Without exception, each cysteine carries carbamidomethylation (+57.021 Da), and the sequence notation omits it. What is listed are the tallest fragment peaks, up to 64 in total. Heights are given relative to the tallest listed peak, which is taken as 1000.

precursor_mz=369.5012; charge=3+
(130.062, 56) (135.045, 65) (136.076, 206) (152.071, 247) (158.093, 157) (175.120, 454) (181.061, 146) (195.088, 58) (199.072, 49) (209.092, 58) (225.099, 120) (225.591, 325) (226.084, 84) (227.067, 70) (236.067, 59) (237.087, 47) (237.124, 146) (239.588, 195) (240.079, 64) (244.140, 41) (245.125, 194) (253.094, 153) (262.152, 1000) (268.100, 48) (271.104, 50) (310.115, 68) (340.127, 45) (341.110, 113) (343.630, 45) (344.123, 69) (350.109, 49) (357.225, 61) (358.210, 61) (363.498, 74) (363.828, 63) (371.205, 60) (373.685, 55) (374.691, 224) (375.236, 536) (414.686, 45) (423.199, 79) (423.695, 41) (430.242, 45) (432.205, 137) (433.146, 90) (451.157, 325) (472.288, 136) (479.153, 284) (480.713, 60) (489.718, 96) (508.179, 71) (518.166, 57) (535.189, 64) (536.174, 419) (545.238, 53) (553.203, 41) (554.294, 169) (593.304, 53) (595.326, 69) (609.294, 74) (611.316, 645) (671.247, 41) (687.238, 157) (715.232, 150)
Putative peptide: no reliable match

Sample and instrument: Material from Homo sapiens was analysed. The proteins had been digested by trypsin. Instrument: Q Exactive; fragmentation: HCD.